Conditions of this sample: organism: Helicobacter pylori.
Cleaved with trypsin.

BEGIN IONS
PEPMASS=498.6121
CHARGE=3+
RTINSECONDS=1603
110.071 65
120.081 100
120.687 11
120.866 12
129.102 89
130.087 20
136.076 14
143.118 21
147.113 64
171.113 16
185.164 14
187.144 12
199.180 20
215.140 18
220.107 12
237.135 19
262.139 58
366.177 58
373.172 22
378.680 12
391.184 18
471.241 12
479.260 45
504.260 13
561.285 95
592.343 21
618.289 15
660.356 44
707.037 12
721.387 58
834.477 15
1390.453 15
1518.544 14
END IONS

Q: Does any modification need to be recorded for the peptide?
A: No, none to report.

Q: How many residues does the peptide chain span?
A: 13 residues long.

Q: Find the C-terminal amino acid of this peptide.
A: Lysine, symbol K.

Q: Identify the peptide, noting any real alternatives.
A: VHELLELVGLEDK, near certain

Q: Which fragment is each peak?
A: 110.071 [H immonium]; 129.102 [y1-H2O+]; 130.087 [y1-NH3+]; 143.118 [int(GL-CO)]; 147.113 [y1+]; 171.113 [int(GL)]; 237.135 [b2+]; 262.139 [y2+]; 366.177 [b3+]; 373.172 [y3-H2O+]; 391.184 [y3+]; 479.260 [b4+]; 504.260 [y4+]; 561.285 [y5+]; 592.343 [b5+]; 660.356 [y6+]; 721.387 [b6+]; 834.477 [b7+]

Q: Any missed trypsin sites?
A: No missed sites.

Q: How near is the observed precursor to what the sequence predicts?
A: The expected m/z is 498.6118, making the error +0.5 ppm.

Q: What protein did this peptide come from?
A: Methionine import ATP-binding protein MetN (metN, O26096, Helicobacter pylori), residues 119 to 131.